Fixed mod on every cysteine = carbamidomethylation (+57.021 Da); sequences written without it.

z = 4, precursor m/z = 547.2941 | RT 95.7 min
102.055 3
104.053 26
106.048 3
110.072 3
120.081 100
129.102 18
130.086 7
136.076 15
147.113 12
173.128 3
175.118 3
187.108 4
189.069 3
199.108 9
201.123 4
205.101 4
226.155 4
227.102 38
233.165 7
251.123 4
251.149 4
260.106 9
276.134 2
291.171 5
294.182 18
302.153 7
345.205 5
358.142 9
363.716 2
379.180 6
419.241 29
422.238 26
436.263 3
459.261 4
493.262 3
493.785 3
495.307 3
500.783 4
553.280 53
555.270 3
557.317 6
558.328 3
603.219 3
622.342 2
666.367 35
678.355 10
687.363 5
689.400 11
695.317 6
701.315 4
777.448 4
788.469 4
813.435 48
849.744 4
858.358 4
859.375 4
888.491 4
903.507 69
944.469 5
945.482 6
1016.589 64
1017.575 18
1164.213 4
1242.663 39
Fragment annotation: 102.055 [imm. E]; 104.053 [imm. M]; 110.072 [imm. H]; 120.081 [imm. F]; 129.102 [y1-H2O]; 130.086 [y1-NH3]; 147.113 [y1]; 189.069 [internal-MG]; 199.108 [internal-PE-CO]; 226.155 [b2]; 227.102 [internal-PE]; 251.149 [internal-HL]; 260.106 [internal-MGA]; 276.134 [internal-GAF]; 294.182 [y2]; 302.153 [internal-LMG]; 345.205 [b6^2]; 358.142 [internal-PEM]; 422.238 [y4]; 553.280 [y5]; 557.317 [b10^2]; 666.367 [y6]; 678.355 [b12-H2O^2]; 687.363 [b12^2]; 689.400 [b6]; 788.469 [b7]; 813.435 [y7]; 903.507 [b8]; 944.469 [y8]; 1016.589 [b9]; 1242.663 [b11]
Candidate: KPHLNVVDLPEMFLMGAFK
How sure: 99%
Monoisotopic mass: 2185.1428 Da | Share of listed intensity explained: 79% | From protein: MIP05510p (CG12973, Q9VP43) | Organism: Drosophila melanogaster | Order taken from the database: K1-P2, H3-V6, G16-A17

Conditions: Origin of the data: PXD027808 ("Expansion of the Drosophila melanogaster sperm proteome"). The material is from Drosophila melanogaster. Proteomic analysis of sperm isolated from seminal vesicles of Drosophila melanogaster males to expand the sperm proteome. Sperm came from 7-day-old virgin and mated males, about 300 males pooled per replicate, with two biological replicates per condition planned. Conditions of this sample: strain: w1118; material: sperm from seminal vesicles; time: 7 days old; medium: cornmeal medium. Cleaved with trypsin. Run on Q Exactive.